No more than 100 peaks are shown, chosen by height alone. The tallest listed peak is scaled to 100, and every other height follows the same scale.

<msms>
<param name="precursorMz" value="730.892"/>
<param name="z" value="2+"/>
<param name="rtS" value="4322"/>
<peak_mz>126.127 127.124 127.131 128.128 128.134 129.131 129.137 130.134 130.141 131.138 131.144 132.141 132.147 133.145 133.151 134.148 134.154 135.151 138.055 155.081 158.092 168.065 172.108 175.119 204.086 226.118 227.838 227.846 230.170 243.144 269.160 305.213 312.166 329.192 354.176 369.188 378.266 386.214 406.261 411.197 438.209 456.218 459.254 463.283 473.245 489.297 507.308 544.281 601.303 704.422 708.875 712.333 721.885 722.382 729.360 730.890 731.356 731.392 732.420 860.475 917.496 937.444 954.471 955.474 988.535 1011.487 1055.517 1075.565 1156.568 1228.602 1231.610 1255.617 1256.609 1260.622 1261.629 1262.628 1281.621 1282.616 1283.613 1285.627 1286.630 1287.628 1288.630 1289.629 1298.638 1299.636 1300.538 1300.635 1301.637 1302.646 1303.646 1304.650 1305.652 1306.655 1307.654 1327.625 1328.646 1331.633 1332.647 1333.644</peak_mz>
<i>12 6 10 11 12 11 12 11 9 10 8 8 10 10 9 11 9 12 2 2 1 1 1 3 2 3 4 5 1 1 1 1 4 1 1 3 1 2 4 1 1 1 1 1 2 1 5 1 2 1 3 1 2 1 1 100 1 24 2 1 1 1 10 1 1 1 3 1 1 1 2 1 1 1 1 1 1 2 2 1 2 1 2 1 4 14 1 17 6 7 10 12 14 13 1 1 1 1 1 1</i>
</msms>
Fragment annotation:
175.119,y1+
329.192,y3+
386.214,y4+
473.245,y5+
544.281,y6+
601.303,y7+
954.471,y10+
1055.517,y11+
406.261,b1+
507.308,b2+
860.475,b5+
917.496,b6+
988.535,b7+
1075.565,b8+
158.092,y1-NH3+
312.166,y3-NH3+
369.188,y4-NH3+
456.218,y5-NH3+
712.333,y8-NH3+
937.444,y10-NH3+
489.297,b2-H2O+
378.266,a1+
721.885,precursor-H2O++
730.890,precursor++
354.176,int PQQ
411.197,int PQQG
305.213,cleaved tag
126.127,tag reporter
127.124,tag reporter
127.131,tag reporter
128.128,tag reporter
128.134,tag reporter
129.131,tag reporter
129.137,tag reporter
130.134,tag reporter
130.141,tag reporter
131.138,tag reporter
131.144,tag reporter
132.141,tag reporter
132.147,tag reporter
133.145,tag reporter
133.151,tag reporter
134.148,tag reporter
134.154,tag reporter
135.151,tag reporter
722.382,precursor-H2O++ M+1
731.392,precursor++ M+1
955.474,y10+ M+1
Call: (tmtpro)-TTPQQGASGPGR
Est. probability: 0.99
Next best: none in contention
Bonds covered: 8 of 11
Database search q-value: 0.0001
Protein match: Rho guanine nucleotide exchange factor 5 (ARHGEF5, Q12774)
Location: 971-982
Taxon: Homo sapiens
Observed mass: 1459.769 Da

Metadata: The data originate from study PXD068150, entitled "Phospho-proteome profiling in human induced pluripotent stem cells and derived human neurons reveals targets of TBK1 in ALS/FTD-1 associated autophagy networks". The sample was prepared from Homo sapiens. The sample: method: TMTpro 18-plex, Orbitrap HCD MS2. Proteins were subjected to digestion with trypsin. Fragmented by HCD.